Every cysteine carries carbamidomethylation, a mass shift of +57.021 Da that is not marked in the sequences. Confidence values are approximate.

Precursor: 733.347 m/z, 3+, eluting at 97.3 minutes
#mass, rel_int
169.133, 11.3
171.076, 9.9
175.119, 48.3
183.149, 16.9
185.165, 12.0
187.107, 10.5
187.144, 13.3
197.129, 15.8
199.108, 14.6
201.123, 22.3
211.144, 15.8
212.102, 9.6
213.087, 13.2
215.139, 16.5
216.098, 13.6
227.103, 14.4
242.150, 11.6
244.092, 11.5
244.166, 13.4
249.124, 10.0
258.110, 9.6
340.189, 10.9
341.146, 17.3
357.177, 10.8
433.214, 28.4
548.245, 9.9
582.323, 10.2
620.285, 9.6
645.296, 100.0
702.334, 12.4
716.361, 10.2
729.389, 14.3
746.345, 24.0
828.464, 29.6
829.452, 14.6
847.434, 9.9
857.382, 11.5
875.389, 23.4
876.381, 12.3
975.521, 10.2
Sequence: KPDQIFVFNSM(ox)ETPDNSGR, probability 0.99
Mods: oxidation on M11
Elemental formula: C94H144N26O33S
Matched intensity: 59%
Bond coverage: 10 of 18
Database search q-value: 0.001
Source protein: Alpha-(1,3)-fucosyltransferase fut-3 (fut-3, G5EFP5)
Taxon: Caenorhabditis elegans
Neutral mass: 2197.019 Da
Peaks accounted for: 645.296 -> y6 | 175.119 -> y1 | 828.464 -> b7 | 433.214 -> y4 | 746.345 -> y7 | 875.389 -> y8 | 341.146 -> int. PDQ | 199.108 -> int. TP | 729.389 -> b6 | 216.098 -> int. DQ-CO | 213.087 -> int. PD | 242.150 -> int. QI | 244.092 -> int. DQ | 857.382 -> y8-H2O | 357.177 -> int. DQI | 582.323 -> b5 | 975.521 -> b8 | 548.245 -> y5

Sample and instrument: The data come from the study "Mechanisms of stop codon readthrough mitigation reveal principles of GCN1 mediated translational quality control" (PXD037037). The study's record names Caenorhabditis elegans and Homo sapiens. For digestion, trypsin was used. Tandem mass spectra were obtained on Q Exactive HF by means of HCD fragmentation.